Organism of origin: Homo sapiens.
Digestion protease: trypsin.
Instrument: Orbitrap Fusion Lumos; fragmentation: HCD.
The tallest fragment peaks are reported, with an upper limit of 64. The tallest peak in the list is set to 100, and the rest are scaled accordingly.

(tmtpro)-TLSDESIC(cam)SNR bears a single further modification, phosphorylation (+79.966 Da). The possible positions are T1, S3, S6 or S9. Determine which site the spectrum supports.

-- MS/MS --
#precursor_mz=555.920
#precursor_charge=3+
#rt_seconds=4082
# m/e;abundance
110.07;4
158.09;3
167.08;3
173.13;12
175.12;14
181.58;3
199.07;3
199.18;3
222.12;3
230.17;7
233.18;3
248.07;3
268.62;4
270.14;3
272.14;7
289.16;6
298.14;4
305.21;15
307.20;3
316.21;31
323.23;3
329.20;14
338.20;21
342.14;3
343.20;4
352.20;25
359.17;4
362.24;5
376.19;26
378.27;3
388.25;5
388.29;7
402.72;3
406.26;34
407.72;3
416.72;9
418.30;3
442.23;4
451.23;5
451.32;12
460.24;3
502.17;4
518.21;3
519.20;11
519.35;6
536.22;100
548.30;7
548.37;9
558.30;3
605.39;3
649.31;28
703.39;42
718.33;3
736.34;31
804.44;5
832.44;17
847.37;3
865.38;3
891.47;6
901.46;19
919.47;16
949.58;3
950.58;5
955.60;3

b1 at 406.26 and b2 at 519.35 can be matched with the modification on S3, but not with it on T1. On the basis of y6 at 736.34 and y7 at 865.38, the site that fits is S3, not S6. Localization to S3 is in line with y4 at 536.22, y5 at 649.31 and y6 at 736.34; localization to S9 is not. The peptide is (tmtpro)-TLS(ph)DESIC(cam)SNR, with the modification on S3.

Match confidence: high, 99%
Annotated peaks:
536.22	y4
703.39	b4-H3PO4
406.26	b1
736.34	y6
649.31	y5
376.19	y3
832.44	b5-H3PO4
919.47	b6-H3PO4
305.21	cleaved tag
175.12	y1
519.20	y4-NH3
272.14	y2-NH3
519.35	b2
289.16	y2
359.17	y3-NH3
268.62	y4^2
865.38	y7
847.37	y7-H2O
158.09	y1-NH3
718.33	y6-H2O
248.07	internal-C(cam)S
378.27	a1
518.21	y4-H2O